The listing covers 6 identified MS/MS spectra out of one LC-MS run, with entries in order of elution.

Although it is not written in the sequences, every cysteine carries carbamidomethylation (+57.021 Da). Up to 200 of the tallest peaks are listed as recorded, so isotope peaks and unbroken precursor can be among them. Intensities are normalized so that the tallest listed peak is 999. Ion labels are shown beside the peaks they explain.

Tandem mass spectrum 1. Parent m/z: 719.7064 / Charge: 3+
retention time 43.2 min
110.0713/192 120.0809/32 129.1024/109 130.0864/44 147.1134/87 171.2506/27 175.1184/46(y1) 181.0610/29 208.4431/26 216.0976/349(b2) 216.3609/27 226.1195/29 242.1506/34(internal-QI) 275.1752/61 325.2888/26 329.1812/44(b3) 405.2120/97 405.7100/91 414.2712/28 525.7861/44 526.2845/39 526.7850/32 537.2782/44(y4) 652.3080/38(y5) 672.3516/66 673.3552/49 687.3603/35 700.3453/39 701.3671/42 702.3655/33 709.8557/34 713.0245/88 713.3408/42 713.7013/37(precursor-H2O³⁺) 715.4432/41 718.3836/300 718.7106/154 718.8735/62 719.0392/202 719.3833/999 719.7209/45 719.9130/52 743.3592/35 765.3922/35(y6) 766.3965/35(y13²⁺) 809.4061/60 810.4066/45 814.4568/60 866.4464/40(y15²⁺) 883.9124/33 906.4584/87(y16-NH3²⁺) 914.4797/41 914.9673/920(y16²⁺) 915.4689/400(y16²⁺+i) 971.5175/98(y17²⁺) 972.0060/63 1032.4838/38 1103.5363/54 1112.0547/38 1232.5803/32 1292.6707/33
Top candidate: SQIPAERPTAQNVLDAYQR [high]
Modifications: none
Precursor mass error: -0.0 ppm
From protein: Protein O-mannose kinase (Pomk, Q3TUA9)
Protein positions: 314-332
Observed mass: 2156.097 Da

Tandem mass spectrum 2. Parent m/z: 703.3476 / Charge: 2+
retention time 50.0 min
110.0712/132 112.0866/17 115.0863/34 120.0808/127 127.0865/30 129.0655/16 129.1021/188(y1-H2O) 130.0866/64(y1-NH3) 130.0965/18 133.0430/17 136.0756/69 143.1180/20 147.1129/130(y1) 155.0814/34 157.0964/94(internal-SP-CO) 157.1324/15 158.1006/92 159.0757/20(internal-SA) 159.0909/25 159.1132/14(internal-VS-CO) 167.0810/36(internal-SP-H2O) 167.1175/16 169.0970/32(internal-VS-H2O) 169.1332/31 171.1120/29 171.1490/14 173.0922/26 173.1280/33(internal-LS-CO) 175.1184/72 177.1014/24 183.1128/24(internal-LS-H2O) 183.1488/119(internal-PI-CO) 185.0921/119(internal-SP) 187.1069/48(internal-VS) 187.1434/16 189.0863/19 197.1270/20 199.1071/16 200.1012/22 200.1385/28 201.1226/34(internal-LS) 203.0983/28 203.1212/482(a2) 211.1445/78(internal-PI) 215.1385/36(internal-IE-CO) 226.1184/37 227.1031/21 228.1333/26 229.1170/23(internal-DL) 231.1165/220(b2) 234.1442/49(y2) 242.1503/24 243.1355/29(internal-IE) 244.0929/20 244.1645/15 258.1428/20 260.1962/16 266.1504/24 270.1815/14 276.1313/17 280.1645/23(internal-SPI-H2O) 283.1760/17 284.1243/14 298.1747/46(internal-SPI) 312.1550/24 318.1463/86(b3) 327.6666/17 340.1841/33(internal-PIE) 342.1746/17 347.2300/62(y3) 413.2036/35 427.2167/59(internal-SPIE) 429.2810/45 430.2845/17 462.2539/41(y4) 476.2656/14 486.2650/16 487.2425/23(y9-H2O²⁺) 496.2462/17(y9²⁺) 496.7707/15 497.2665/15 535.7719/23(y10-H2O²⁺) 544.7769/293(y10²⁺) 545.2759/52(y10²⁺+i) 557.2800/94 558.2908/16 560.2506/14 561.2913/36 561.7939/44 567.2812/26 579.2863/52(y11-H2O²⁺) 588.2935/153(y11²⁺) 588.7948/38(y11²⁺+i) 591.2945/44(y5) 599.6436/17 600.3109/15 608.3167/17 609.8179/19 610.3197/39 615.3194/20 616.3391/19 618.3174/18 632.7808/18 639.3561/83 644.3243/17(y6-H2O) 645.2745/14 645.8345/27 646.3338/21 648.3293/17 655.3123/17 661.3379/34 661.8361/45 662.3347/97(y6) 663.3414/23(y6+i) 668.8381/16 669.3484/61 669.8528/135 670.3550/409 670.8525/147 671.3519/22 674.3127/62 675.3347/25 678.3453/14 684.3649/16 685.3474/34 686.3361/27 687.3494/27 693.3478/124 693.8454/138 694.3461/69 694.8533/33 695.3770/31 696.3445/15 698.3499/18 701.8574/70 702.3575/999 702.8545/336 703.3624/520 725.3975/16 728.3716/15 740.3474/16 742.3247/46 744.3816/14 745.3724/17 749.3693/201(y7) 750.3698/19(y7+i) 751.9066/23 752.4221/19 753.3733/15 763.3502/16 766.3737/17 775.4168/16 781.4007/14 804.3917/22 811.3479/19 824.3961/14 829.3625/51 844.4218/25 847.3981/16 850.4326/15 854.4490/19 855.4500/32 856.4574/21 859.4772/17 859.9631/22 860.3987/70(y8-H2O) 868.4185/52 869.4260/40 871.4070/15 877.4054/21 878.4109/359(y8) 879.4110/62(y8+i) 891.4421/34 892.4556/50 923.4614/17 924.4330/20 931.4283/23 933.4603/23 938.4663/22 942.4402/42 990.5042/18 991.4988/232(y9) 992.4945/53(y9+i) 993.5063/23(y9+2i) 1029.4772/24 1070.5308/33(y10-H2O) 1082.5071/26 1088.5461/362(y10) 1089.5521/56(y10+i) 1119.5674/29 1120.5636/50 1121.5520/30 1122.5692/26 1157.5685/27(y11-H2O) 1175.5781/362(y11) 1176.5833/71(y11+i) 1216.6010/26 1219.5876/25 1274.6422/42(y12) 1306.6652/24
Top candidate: MVSPIESAEDLSK [very high]
Modifications: none
Precursor mass error: +0.0 ppm
Observed mass: 1404.681 Da

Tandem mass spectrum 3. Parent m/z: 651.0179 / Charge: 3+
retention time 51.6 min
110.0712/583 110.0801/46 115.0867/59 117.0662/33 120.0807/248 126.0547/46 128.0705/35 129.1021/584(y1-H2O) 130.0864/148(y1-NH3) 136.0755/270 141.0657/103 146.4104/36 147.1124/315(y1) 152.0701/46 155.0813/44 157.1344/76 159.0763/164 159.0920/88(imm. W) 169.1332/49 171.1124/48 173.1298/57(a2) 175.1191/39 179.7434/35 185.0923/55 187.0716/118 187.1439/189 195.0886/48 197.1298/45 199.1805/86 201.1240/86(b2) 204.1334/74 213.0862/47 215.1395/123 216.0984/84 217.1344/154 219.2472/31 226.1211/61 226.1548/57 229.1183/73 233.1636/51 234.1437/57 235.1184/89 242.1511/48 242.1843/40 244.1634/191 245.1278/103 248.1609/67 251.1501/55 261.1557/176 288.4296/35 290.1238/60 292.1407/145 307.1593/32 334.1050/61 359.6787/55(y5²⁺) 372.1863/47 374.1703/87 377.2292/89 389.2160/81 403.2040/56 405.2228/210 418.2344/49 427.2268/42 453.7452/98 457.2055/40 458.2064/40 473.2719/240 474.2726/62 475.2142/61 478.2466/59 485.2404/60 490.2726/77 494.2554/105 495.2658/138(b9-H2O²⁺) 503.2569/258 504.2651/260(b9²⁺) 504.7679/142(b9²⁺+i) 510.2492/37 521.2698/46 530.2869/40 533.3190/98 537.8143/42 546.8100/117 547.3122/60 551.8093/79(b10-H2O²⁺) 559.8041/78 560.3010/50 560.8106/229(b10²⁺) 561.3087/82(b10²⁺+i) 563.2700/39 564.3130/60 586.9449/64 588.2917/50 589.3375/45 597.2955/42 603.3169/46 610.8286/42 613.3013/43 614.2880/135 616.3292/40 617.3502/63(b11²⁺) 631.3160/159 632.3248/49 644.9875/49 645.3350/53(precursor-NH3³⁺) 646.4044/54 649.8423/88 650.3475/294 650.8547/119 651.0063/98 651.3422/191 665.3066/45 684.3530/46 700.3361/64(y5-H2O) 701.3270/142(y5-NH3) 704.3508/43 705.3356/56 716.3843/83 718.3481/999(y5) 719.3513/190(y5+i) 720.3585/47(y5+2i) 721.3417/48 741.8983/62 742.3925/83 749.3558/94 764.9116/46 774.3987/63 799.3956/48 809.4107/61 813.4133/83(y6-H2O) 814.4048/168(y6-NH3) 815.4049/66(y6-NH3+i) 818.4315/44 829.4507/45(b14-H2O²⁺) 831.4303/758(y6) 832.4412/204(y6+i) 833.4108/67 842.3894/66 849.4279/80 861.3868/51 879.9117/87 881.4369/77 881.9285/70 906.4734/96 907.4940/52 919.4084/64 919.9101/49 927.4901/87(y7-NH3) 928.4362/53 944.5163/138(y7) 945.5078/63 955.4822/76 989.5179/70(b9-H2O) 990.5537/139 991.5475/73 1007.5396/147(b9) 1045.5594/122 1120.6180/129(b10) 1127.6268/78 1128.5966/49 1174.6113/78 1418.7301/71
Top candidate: SIRNPRDPALLQQWEK [high]
Modifications: none
Precursor mass error: -6.0 ppm
From protein: Fer-1-like protein 5 (Fer1l5, P0DM40)
Protein positions: 606-621
Observed mass: 1950.032 Da

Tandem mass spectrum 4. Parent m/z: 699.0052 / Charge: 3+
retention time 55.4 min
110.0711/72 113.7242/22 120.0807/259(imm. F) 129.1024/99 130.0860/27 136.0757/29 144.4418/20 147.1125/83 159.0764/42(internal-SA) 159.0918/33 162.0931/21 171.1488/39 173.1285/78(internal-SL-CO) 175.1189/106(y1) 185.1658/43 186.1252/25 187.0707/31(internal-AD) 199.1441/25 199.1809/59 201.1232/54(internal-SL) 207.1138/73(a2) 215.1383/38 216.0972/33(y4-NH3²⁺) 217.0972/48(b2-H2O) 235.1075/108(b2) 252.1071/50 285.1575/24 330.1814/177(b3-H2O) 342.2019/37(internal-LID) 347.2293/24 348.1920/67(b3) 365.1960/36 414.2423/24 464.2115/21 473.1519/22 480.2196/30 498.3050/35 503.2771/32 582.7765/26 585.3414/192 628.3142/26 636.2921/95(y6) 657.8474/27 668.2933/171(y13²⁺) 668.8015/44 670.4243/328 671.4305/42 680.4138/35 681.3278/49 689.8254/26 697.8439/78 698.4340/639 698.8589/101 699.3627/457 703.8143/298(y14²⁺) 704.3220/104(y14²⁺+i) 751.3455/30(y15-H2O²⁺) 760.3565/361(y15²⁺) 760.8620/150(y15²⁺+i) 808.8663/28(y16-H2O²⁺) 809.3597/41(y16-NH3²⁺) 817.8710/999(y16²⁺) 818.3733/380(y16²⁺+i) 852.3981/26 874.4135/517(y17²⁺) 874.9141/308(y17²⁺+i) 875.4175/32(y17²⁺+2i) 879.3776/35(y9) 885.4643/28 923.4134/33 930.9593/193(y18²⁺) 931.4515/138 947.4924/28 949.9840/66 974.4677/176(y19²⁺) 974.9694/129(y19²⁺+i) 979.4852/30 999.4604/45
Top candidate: FSLIDLAGNERGADTSSADR [very high]
Modifications: none
Precursor mass error: -1.9 ppm
Observed mass: 2093.994 Da

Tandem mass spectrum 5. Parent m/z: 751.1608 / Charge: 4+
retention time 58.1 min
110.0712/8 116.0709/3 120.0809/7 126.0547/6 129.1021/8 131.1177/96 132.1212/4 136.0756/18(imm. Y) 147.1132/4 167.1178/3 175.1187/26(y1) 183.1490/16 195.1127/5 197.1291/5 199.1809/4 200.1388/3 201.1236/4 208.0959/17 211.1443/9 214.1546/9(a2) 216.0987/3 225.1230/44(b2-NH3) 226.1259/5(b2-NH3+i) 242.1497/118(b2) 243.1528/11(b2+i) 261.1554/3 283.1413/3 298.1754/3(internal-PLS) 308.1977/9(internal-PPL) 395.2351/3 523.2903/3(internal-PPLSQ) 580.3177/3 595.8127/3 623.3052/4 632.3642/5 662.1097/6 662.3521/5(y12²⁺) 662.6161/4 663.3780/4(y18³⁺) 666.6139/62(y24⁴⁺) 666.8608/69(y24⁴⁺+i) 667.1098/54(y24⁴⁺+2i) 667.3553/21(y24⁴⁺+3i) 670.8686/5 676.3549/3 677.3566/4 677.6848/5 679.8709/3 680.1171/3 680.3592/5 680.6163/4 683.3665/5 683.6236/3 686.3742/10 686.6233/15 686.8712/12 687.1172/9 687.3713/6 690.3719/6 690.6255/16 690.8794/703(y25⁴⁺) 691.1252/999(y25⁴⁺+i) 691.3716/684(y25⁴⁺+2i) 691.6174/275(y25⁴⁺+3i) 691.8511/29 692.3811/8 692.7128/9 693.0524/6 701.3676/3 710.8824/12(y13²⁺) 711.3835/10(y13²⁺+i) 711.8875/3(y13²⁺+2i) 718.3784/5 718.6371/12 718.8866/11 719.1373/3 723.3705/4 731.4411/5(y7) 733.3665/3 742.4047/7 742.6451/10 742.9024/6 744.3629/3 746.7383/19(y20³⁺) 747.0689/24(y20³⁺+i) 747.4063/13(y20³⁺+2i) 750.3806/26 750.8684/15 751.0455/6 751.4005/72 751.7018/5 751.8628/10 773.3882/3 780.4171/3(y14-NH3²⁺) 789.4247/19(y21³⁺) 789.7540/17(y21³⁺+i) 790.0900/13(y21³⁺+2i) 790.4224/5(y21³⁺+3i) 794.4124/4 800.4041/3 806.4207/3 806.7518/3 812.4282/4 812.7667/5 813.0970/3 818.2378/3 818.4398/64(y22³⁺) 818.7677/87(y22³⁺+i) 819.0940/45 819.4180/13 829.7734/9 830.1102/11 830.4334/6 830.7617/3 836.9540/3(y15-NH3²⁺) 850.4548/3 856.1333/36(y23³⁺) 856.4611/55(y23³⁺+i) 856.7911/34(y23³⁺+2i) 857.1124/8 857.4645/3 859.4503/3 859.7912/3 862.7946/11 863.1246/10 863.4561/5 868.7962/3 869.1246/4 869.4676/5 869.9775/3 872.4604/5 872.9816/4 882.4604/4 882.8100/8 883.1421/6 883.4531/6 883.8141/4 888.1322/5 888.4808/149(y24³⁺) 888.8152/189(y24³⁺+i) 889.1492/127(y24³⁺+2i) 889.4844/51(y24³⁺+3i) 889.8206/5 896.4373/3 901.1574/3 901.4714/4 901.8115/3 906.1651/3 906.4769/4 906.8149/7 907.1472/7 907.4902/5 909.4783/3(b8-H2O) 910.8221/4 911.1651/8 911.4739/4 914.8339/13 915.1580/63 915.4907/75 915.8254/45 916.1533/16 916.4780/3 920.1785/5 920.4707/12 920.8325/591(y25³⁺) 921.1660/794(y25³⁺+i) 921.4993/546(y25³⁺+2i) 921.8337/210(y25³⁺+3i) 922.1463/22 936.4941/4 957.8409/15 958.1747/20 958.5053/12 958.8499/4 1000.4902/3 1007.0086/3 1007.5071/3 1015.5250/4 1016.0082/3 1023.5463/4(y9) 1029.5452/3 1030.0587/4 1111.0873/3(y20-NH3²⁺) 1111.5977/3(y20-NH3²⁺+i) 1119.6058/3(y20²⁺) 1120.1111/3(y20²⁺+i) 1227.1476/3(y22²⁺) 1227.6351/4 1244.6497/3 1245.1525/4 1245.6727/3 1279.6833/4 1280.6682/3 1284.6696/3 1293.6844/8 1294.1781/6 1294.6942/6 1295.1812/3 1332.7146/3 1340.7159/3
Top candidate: LQPPLSQYSVQALRPGSRYEVSISAVR [high]
Modifications: none
Precursor mass error: -0.1 ppm
From protein: Tenascin-R (Tnr, Q8BYI9)
Protein positions: 552-578
Observed mass: 3000.614 Da

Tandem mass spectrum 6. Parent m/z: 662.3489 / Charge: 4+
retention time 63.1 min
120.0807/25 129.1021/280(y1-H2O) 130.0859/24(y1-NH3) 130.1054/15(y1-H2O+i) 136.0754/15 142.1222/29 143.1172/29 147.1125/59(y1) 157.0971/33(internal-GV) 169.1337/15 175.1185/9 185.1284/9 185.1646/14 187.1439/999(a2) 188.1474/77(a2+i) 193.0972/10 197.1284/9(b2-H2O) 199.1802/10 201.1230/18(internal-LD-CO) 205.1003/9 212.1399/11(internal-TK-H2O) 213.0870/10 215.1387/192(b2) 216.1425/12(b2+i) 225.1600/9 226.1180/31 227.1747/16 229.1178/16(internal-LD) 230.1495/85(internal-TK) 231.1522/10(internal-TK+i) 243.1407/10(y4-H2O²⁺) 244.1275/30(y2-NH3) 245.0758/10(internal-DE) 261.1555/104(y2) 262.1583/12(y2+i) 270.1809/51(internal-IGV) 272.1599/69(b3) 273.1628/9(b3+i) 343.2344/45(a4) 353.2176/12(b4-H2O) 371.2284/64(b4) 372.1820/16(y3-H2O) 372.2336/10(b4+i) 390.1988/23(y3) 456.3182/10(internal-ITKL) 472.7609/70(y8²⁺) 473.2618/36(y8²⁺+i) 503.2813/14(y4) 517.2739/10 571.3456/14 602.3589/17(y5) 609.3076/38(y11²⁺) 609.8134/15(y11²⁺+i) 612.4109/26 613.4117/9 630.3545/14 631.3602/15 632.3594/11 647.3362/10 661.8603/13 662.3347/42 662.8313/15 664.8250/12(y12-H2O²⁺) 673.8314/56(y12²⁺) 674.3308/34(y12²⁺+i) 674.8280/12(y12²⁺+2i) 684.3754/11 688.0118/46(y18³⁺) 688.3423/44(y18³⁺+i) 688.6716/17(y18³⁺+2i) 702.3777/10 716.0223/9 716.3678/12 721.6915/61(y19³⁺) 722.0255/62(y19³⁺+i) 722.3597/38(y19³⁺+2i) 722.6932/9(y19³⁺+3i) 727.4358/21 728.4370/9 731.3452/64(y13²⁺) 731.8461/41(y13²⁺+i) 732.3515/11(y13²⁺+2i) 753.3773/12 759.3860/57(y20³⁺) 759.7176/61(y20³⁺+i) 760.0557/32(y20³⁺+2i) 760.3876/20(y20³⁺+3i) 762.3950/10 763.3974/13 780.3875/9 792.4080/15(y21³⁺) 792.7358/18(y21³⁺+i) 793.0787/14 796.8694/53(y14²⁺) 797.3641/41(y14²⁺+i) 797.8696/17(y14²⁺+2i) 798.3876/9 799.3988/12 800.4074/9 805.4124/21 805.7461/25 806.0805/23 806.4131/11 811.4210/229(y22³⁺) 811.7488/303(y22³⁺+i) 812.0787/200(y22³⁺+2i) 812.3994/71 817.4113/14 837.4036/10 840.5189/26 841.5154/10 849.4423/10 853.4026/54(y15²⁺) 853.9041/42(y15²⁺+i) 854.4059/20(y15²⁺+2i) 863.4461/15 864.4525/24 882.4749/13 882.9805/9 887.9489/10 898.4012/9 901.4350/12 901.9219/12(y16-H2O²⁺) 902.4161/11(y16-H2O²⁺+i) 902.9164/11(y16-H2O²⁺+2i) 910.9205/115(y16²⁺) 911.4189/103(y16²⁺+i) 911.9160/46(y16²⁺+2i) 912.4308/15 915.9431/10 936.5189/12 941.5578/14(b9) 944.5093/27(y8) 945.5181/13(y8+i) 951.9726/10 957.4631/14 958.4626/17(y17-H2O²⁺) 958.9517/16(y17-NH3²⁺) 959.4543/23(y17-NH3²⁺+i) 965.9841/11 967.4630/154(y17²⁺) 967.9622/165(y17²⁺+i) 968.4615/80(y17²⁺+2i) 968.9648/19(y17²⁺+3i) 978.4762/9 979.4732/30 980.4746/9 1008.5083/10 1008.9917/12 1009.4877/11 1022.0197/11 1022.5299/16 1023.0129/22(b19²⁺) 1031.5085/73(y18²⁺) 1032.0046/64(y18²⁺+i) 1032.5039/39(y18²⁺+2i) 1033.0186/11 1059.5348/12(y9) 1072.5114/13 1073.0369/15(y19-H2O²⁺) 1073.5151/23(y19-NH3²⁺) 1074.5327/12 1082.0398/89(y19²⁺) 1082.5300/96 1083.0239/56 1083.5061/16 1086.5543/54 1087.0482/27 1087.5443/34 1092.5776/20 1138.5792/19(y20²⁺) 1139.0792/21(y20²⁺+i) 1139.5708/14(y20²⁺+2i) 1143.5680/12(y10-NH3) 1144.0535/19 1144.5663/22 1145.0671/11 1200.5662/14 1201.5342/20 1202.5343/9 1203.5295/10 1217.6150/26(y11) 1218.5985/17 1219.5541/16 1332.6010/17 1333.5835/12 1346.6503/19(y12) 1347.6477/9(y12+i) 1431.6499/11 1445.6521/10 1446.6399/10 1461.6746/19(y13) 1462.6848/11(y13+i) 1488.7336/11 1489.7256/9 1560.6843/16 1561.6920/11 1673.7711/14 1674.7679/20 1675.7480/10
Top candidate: TIGVITKLDLMDEGTDARDVLENK [very high]
Modifications: none
Precursor mass error: +3.1 ppm
Observed mass: 2645.366 Da

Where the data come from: Species in the dataset: Homo sapiens and Mus musculus. The study asks what sacsin, the protein lost in the neurodegenerative ataxia ARSACS, does in neurons. Endogenous sacsin was immunoprecipitated from SH-SY5Y cells differentiated into neurons, with SACS knockout cells as the negative control, to find its interactors. Label-free proteomics compared cerebella of 5-month-old Sacs knockout and wild-type mice (3 each, each injected twice). Conditions of this sample: strain: C57BL/6; material: cerebellum; genotype: Sacs knockout; extract: whole tissue lysate (8 M urea); method: Orbitrap Exploris 480. The peptides come from proteins digested with trypsin. For these spectra the fragmentation method was HCD.